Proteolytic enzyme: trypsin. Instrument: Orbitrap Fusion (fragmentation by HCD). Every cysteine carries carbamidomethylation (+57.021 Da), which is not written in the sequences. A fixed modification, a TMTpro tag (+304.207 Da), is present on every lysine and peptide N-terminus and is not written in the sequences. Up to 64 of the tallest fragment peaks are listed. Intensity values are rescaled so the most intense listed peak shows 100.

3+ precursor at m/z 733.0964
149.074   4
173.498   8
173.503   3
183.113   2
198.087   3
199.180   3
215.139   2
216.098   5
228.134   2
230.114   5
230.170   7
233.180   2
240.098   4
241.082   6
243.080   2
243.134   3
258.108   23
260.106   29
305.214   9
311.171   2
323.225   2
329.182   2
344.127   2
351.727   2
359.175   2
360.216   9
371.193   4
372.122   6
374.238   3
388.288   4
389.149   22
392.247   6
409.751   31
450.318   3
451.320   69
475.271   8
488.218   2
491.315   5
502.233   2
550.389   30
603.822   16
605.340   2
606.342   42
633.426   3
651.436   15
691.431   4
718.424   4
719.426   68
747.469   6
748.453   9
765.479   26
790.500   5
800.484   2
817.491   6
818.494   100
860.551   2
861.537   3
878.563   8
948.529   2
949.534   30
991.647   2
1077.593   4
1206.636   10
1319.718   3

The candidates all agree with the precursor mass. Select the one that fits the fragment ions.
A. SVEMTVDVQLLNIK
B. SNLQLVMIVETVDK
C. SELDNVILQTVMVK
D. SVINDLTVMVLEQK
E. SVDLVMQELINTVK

Select E (SVDLVMQELINTVK). Ion matches (b and y): 3 for A, 2 for B, 3 for C, 3 for D and 15 for E.

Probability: 99%
Ions assigned: int NT-H2O (198.087); int EL-CO (215.139); int NT (216.098); int IN (228.134); int QE-CO (230.114); int QE-H2O (240.098); int EL (243.134); int QE (258.108); int MQ (260.106); intact tag (305.214); int INT-H2O (311.171); int INT (329.182); int VMQ (359.175); int QEL (371.193); y4-H2O²⁺ (374.238); int MQE (389.149); b1 (392.247); y1 (451.320); int VMQE (488.218); b2 (491.315); int MQEL (502.233); y2 (550.389); b3 (606.342); y3-H2O (633.426); y3 (651.436); a4 (691.431); b4 (719.426); y4-H2O (747.469); y4-NH3 (748.453); y4 (765.479); a5 (790.500); b5-H2O (800.484); b5 (818.494); y5-H2O (860.551); y5-NH3 (861.537); y5 (878.563); b6 (949.534); y6 (991.647); b7 (1077.593); b8 (1206.636); b9 (1319.718)